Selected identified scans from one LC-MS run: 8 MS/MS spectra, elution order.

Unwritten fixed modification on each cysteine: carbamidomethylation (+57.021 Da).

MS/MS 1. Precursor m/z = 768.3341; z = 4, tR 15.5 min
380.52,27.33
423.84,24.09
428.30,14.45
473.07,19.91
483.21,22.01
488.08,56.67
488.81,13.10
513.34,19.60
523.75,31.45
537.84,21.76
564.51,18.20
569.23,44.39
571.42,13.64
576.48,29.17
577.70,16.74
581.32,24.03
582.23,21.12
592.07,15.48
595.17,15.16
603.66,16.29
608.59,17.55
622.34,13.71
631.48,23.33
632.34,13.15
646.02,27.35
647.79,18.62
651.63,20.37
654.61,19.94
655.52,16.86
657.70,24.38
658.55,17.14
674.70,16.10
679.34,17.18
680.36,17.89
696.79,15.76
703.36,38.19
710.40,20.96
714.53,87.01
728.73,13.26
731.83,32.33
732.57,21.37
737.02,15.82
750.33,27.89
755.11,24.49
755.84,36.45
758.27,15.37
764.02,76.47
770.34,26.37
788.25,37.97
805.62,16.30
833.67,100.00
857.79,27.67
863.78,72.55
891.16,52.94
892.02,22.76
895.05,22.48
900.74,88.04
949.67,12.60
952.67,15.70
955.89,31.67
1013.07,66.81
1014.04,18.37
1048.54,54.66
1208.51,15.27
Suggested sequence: SEHEPEHEADEDGAPQEQRQDAQGQPR
Conf.: 90%
Fragment assignments:
423.84 → b7²⁺
483.21 → b4
488.08 → b8²⁺ or b13³⁺
523.75 → b9²⁺
646.02 → b11²⁺
703.36 → b12²⁺
731.83 → b13²⁺
764.02 → p-H2O⁴⁺
788.25 → y21³⁺
833.67 → y15²⁺
863.78 → y23³⁺
891.16 → y16²⁺
955.89 → y17²⁺
1013.07 → y18²⁺
1048.54 → y19²⁺

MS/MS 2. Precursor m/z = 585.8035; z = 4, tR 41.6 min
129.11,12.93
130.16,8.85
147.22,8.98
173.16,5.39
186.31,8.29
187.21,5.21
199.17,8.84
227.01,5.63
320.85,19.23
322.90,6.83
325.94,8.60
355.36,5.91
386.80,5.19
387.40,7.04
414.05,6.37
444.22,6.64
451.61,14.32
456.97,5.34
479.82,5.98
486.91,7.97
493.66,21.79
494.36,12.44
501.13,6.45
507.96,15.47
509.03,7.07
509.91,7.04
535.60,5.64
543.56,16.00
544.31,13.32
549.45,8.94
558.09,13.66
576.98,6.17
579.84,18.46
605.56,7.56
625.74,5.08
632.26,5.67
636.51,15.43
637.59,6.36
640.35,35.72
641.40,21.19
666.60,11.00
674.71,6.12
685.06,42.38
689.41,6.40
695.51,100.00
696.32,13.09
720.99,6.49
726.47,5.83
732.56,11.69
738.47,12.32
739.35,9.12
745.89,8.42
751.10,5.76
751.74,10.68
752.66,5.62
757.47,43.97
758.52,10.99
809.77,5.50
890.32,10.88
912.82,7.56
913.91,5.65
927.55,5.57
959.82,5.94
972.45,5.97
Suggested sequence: AGQSANRADTPLAEADEGRGLIK
Conf.: 99%
Fragment assignments:
147.22 → y1
355.36 → y3-H2O
479.82 → y9²⁺
486.91 → b10²⁺
544.31 → y10²⁺
579.84 → y11²⁺
636.51 → y12²⁺
666.60 → y19³⁺
685.06 → y13²⁺
695.51 → y20³⁺
738.47 → b8-H2O or y21³⁺
757.47 → y22³⁺
972.45 → b10

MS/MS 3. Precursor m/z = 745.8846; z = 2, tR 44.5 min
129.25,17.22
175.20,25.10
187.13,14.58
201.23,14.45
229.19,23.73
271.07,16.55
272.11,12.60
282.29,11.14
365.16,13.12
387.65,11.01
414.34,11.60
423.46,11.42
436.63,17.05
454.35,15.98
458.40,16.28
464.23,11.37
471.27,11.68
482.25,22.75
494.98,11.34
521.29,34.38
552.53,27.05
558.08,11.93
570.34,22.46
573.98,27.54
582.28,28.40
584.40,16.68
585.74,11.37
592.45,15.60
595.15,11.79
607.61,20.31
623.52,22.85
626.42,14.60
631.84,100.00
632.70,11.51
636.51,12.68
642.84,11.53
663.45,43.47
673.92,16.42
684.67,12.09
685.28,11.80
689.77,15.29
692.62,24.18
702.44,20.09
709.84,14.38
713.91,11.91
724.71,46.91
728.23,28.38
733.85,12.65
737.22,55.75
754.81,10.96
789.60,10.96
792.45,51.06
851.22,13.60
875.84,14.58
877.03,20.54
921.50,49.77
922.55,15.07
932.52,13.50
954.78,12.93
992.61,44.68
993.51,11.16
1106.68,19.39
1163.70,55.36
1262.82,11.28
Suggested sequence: LDVGNAEEAAAFKR
Conf.: 99%
Fragment assignments:
175.20 → y1
201.23 → a2
229.19 → b2
471.27 → a5
482.25 → b5-NH3
521.29 → y4
570.34 → b6
592.45 → y5
631.84 → y12²⁺
663.45 → y6
737.22 → p-H2O²⁺
792.45 → y7
921.50 → y8
922.55 → y8 iso1
992.61 → y9
993.51 → y9 iso1
1106.68 → y10
1163.70 → y11
1262.82 → y12

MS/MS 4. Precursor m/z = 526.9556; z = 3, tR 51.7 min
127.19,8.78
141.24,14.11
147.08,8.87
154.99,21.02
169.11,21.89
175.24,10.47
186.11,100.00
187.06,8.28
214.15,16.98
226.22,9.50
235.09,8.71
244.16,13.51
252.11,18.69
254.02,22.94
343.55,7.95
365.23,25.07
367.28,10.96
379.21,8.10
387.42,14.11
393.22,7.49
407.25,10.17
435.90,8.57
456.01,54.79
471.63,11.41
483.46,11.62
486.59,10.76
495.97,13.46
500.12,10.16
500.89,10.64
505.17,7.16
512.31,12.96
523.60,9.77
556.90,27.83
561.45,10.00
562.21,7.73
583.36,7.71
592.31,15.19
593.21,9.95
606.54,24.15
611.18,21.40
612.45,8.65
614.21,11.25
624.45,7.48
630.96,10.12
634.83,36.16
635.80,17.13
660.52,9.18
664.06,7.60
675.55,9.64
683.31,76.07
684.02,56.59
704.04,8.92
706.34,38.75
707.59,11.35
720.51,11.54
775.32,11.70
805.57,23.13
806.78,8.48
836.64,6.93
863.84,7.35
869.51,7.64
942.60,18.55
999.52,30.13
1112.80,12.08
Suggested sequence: NVPGVLGHVNQAFAR
Conf.: 99%
Fragment assignments:
175.24 → y1
186.11 → a2
214.15 → b2
393.22 → y3
456.01 → y13³⁺
471.63 → y8²⁺
556.90 → y10²⁺
592.31 → y5
606.54 → y11²⁺
634.83 → y12²⁺
683.31 → y13²⁺
706.34 → y6
805.57 → y7
942.60 → y8
999.52 → y9

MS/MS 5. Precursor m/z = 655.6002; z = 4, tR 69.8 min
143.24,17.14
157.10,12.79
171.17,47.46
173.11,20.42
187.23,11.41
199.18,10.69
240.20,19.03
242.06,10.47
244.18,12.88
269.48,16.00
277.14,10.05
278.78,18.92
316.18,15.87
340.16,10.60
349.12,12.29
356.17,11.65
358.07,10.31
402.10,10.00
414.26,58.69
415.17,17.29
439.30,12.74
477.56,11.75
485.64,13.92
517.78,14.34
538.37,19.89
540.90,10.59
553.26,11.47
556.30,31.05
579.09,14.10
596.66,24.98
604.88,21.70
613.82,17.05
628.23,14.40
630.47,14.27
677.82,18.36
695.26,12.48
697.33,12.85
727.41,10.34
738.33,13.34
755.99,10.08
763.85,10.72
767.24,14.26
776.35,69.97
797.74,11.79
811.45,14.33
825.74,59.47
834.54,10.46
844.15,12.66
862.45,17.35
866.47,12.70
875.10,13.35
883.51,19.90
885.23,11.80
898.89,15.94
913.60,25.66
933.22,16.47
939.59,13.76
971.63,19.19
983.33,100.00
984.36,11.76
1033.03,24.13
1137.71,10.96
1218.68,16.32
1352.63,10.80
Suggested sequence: VVAGQTVTVDVPVHFVNEDQAPGIK
Conf.: 99%
Fragment assignments:
171.17 → a2
199.18 → b2
414.26 → y4
415.17 → y4 iso1
538.37 → b6-H2O
556.30 → b6
677.82 → y12²⁺
727.41 → y13²⁺
776.35 → y14²⁺
825.74 → y15²⁺
971.63 → y9
983.33 → y18²⁺
1033.03 → y19²⁺

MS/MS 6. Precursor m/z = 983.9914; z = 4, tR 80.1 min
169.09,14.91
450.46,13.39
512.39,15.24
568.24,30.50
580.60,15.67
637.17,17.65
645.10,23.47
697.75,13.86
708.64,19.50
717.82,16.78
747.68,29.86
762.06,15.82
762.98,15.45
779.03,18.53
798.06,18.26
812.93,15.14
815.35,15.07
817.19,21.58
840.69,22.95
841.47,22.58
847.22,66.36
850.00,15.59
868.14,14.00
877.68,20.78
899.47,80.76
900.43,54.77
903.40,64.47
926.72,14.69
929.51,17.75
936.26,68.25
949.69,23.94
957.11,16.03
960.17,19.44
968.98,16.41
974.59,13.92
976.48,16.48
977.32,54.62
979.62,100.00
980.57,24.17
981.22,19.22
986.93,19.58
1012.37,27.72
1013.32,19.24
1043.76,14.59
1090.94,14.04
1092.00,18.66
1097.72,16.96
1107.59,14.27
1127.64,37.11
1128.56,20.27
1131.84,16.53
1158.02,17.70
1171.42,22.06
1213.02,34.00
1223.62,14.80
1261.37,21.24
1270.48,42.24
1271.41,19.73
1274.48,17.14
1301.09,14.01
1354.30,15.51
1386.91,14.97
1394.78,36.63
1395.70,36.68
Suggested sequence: RGESPFSVDANLLHASSEGKVLEDPAVEVPDYVYSR
Conf.: 90%
Fragment assignments:
450.46 → y7²⁺
798.06 → b15²⁺
847.22 → b24³⁺
850.00 → y23³⁺
899.47 → y7
900.43 → y7 iso1
903.40 → b26³⁺
936.26 → b27³⁺
949.69 → b18²⁺
968.98 → b19-H2O²⁺
1012.37 → b29³⁺
1092.00 → b21²⁺
1127.64 → y9
1128.56 → y9 iso1
1213.02 → b23²⁺
1261.37 → b24-H2O²⁺
1270.48 → b24²⁺
1274.48 → y23²⁺
1354.30 → b26²⁺
1386.91 → b13
1394.78 → y12

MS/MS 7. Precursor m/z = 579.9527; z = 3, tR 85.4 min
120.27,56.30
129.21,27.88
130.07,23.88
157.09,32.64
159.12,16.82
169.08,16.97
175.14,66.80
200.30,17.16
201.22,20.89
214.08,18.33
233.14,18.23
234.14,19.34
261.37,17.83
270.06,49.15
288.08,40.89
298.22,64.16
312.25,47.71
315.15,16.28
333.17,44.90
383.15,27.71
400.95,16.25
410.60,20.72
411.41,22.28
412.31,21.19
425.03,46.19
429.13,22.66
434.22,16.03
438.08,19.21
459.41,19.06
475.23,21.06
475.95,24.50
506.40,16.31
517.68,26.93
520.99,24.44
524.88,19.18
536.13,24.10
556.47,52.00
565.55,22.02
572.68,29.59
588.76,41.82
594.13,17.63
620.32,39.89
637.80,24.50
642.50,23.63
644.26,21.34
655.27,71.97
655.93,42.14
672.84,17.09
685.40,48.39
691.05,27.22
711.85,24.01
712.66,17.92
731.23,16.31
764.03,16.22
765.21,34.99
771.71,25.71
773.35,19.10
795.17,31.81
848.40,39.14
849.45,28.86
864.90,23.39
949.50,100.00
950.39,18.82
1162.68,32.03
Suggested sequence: EWLFGGVTYEMLHR
Conf.: 99%
Fragment assignments:
120.27 → imm. F
159.12 → imm. W
175.14 → y1
288.08 → a2
312.25 → y2
425.03 → y6²⁺
429.13 → b3
475.23 → y7²⁺ or y12³⁺
524.88 → y8²⁺
556.47 → y4
655.27 → y11²⁺
685.40 → y5
711.85 → y12²⁺
848.40 → y6
949.50 → y7
950.39 → y7 iso1
1162.68 → y10

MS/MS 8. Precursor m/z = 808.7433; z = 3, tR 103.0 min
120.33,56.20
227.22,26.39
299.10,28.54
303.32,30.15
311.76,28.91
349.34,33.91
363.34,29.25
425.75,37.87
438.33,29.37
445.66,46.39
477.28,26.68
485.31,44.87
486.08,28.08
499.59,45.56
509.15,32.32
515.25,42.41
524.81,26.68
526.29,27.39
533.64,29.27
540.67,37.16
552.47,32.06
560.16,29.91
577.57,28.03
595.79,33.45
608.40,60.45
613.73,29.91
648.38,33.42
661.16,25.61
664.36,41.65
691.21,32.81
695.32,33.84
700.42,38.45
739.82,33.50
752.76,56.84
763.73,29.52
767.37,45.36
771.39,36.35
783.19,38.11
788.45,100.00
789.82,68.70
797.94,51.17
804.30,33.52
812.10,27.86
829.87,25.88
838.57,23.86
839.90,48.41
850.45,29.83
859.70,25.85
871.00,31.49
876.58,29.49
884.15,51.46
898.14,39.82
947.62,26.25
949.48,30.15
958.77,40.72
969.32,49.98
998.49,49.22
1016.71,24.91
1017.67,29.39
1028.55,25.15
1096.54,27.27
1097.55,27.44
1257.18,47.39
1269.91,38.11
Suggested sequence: (-17.03)-QPHYVQNFVQAIIDCIPDRK
Conf.: 99%
Fragment assignments:
120.33 → imm. F
303.32 → y2
425.75 → b7²⁺
499.59 → b8²⁺
509.15 → b4
515.25 → y4
608.40 → b5
648.38 → b11²⁺
788.45 → y6
850.45 → b7
958.77 → y16²⁺
1016.71 → y8
1096.54 → b9

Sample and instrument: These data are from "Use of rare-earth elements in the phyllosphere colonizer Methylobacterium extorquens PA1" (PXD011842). Sampled organism(s): Methylorubrum extorquens PA1. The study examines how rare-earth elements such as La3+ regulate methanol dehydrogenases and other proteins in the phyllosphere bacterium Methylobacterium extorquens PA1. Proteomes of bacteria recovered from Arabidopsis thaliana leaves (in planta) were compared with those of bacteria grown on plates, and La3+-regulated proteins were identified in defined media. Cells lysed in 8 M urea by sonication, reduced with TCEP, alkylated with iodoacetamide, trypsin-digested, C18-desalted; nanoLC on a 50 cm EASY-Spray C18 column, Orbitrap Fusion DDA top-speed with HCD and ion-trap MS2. Sample details: strain: PA1; material: bacterial cells. Protein cleavage by trypsin. MS instrument: Orbitrap Fusion | fragmentation: HCD. Fragments were measured at unit resolution, so match them within 0.5 m/z.